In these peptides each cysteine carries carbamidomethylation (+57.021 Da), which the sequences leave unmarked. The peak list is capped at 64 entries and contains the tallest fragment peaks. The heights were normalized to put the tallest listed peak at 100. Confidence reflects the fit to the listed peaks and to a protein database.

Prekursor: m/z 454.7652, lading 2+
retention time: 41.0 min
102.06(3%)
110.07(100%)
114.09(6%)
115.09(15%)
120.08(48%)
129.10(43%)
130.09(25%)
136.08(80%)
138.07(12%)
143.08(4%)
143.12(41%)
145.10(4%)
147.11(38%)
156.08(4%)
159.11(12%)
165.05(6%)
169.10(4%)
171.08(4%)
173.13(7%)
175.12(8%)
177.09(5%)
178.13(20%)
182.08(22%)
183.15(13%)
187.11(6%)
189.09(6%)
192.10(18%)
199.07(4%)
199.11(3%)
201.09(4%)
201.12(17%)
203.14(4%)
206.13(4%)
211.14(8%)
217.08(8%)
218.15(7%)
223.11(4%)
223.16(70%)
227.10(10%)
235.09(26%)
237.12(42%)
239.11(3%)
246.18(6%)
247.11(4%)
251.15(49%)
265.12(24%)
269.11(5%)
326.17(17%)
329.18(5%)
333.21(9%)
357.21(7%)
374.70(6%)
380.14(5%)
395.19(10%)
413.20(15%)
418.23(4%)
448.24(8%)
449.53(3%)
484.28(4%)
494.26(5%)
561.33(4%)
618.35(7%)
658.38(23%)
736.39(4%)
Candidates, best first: {"HLPLDSVK": 0.99}
Explained intensity: 41%; Cleavages seen: 6 of 7; Organism: Equus caballus; Neutral mass: 907.516 Da; Residues whose order the peaks leave open: H1-L2
Marked peaks:
- 110.07: imm. H
- 129.10: y1-H2O
- 130.09: y1-NH3
- 147.11: y1
- 223.16: a2
- 246.18: y2
- 251.15: b2
- 326.17: internal PLD
- 333.21: y3
- 413.20: internal PLDS
- 448.24: y4
- 561.33: y5
- 658.38: y6

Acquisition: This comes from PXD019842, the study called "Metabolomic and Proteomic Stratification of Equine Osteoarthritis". The specimen is from Equus caballus. Experimental condition: material: synovial fluid; extract: ProteoMiner depleted. Digestion enzyme: trypsin. Acquisition instrument: Q Exactive.